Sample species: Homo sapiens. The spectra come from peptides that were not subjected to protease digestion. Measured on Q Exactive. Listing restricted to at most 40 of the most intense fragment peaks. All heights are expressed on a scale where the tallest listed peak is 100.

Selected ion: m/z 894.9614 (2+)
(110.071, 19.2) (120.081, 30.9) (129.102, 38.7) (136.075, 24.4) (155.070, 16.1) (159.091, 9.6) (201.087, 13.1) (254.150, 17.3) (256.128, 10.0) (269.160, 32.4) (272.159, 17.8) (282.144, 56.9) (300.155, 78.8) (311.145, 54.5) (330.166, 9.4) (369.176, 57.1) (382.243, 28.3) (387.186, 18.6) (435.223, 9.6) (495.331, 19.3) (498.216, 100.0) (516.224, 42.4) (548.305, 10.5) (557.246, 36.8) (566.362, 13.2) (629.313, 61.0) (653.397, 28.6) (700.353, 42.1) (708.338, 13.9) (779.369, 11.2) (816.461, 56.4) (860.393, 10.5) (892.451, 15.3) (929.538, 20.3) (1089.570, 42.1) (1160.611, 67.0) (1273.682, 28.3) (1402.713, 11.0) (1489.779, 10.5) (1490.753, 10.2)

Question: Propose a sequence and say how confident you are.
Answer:
1. [Acetyl]-ASVSELAC[Carbamidomethyl]IYSALILH 99%

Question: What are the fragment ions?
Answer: imm(H) (110.071), imm(Y) (136.075), b2 (201.087), y2 (269.160), a3 (272.159), b3-H2O (282.144), b3 (300.155), int SEL (330.166), b4-H2O (369.176), y3 (382.243), b4 (387.186), int IYSA (435.223), y4 (495.331), b5-H2O (498.216), b5 (516.224), y5 (566.362), b6 (629.313), y6 (653.397), b7 (700.353), y7 (816.461), b8 (860.393), y8 (929.538), y9 (1089.570), y10 (1160.611), y11 (1273.682), y12 (1402.713), y13 (1489.779)

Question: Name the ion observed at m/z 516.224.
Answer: The ion b5 accounts for m/z 516.224: the first 5 residues (ASVSE), charge 1+.